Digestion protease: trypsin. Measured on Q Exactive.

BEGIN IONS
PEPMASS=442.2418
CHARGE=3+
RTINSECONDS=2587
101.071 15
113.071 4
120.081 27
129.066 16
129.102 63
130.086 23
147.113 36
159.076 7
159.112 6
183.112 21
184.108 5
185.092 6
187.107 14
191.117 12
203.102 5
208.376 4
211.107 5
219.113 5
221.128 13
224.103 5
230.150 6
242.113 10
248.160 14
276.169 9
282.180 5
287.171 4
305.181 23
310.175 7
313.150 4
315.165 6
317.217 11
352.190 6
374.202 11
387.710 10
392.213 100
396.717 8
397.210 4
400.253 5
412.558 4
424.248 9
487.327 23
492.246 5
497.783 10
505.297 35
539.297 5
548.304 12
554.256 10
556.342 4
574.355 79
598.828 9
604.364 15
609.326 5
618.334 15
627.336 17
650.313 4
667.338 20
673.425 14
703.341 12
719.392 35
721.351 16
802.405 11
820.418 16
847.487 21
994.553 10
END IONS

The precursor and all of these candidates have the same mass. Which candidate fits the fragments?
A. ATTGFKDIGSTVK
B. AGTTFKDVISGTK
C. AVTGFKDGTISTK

B: AGTTFKDVISGTK. Tally of matched b and y ions: 9 for A, 17 for B and 3 for C.

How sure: near certain
Peak labels:
| m/z | ion |
|---|---|
| 147.113 | y(1) |
| 248.160 | y(2) |
| 305.181 | y(3) |
| 392.213 | y(4) |
| 505.297 | y(5) |
| 604.364 | y(6) |
| 719.392 | y(7) |
| 847.487 | y(8) |
| 424.248 | y(8)++ |
| 994.553 | y(9) |
| 497.783 | y(9)++ |
| 548.304 | y(10)++ |
| 598.828 | y(11)++ |
| 627.336 | y(12)++ |
| 129.066 | b(2) |
| 721.351 | b(7) |
| 820.418 | b(8) |
| 129.102 | y(1)-H2O |
| 130.086 | y(1)-NH3 |
| 230.150 | y(2)-H2O |
| 287.171 | y(3)-H2O |
| 374.202 | y(4)-H2O |
| 539.297 | y(10)-H2O++ |
| 618.334 | y(12)-H2O++ |
| 313.150 | b(4)-H2O |
| 703.341 | b(7)-H2O |
| 802.405 | b(8)-H2O |
| 101.071 | a(2) |
| 159.076 | int GT |
| 185.092 | int TT-H2O |
| 203.102 | int TT |
| 276.169 | int FK |
| 492.246 | int TFKD |
| 120.081 | F immonium |